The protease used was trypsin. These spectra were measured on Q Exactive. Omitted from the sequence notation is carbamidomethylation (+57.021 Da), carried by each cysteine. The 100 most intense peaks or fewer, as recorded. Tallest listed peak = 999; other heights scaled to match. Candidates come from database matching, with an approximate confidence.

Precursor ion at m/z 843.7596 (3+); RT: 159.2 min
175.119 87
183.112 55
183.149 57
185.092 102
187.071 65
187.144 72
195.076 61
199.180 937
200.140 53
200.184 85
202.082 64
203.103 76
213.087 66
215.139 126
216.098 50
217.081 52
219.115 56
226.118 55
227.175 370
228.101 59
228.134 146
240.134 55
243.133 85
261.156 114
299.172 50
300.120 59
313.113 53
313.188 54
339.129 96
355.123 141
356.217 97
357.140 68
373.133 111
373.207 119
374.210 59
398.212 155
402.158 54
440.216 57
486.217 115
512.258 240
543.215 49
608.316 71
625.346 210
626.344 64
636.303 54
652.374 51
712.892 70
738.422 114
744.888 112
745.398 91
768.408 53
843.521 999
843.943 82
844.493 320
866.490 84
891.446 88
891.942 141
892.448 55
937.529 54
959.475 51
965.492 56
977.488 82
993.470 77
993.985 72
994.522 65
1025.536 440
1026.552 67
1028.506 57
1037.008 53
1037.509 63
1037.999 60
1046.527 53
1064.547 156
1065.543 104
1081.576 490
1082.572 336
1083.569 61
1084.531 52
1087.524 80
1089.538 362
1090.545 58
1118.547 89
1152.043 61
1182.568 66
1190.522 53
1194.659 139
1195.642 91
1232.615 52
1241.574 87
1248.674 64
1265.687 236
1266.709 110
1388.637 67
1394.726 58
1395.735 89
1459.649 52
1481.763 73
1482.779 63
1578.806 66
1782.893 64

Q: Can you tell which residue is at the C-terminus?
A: Lysine, K.

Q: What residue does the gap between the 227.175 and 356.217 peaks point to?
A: Spacing 129.042 -> glutamate (E), residue mass 129.043.

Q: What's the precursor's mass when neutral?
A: 2528.257 Da, from (m/z − 1.00728) × 3.

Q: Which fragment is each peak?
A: 261.156: y2+ +NK; 398.212: y3+ +H; 512.258: y4+ +N; 625.346: y5+ +L; 738.422: y6+ +I; 866.490: y7+ +Q; 994.522: y8+ +Q; 1081.576: y9+ +S; 1194.659: y10+ +I; 1265.687: y11+ +A; 1394.726: y12+ +E; 1481.763: y13+ +S; 891.446: y16++ +GEN; 993.470: y18++ +GF; 1037.008: y19++ +S; 1087.524: y20++ +T; 1152.043: y21++ +E; 227.175: b2+ +LI; 356.217: b3+ +E; 608.316: y5-NH3+; 1064.547: y9-NH3+; 1248.674: y11-NH3+; 1578.806: y14-NH3+; 1028.506: y19-NH3++; 199.180: a2+; 187.071: internal GE; 200.140: internal LN-CO; 202.082: internal NS; 215.139: internal IE-CO; 216.098: internal SQ; 217.081: internal SE; 228.134: internal LN; 243.133: internal IE; 402.158: internal NSEA; 200.184: a2+ isotope; 626.344: y5+ isotope; 891.942: y16++ isotope; 892.448: y16++ 2nd isotope; 1037.509: y19++ isotope; 1065.543: y9-NH3+ isotope; 1082.572: y9+ isotope; 1083.569: y9+ 2nd isotope; 1395.735: y12+ isotope

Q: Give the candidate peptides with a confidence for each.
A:
- LIETSGFGENSEAISQQILNHNK (confidence 99%)